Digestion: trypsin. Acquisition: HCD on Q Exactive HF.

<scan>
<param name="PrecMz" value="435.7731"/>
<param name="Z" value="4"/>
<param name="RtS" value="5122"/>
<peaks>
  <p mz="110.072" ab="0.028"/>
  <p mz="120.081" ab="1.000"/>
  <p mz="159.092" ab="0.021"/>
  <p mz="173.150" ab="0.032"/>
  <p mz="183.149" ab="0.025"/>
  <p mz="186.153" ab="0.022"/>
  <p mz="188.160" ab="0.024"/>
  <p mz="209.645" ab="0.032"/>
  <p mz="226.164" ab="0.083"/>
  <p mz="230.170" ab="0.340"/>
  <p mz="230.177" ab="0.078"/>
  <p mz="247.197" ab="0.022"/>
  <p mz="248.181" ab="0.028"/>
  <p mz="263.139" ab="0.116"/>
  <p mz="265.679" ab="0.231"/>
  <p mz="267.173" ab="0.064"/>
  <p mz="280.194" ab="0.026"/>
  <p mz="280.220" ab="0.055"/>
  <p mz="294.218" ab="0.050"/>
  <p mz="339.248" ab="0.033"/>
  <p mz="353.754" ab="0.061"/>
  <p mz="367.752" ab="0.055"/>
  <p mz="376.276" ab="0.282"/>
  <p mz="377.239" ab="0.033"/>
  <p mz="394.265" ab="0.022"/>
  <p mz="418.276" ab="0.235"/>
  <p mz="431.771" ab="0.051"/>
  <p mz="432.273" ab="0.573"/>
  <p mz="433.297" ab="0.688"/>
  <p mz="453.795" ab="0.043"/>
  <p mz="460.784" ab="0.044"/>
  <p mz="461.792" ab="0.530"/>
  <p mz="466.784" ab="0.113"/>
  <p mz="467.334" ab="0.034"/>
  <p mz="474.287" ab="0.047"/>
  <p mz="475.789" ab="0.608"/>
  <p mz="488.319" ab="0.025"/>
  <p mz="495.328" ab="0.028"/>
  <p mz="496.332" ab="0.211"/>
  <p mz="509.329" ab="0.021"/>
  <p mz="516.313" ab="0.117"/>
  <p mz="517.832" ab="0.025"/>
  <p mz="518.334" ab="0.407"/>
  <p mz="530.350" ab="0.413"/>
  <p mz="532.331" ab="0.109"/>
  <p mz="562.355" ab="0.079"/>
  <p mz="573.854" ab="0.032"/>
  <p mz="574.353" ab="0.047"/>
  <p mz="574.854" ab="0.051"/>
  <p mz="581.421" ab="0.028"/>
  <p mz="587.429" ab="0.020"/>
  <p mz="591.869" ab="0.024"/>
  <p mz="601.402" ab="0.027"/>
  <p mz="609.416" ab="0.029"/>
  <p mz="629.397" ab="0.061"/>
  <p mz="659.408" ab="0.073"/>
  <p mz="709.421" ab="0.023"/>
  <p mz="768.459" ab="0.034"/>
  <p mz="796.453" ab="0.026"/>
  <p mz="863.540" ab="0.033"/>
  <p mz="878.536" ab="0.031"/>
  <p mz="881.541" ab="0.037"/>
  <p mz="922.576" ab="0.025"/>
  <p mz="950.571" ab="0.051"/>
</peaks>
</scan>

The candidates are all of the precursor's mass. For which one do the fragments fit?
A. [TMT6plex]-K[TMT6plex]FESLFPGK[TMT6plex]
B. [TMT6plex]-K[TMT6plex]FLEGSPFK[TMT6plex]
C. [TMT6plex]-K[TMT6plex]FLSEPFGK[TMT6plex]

[TMT6plex]-K[TMT6plex]FESLFPGK[TMT6plex], choice A. Per candidate, the matched b and y ions number 12 for A, 4 for B and 6 for C.

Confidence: secure, 99%
What each peak is: 120.081 = imm F; 230.170 = intact tag; 265.679 = y3(2+); 294.218 = b1(2+); 367.752 = b2(2+); 376.276 = y1; 432.273 = b3(2+); 433.297 = y2; 466.784 = b4-H2O(2+); 475.789 = b4(2+); 530.350 = y3; 532.331 = b5(2+); 587.429 = b1; 659.408 = y4-H2O; 863.540 = b3; 922.576 = a4; 950.571 = b4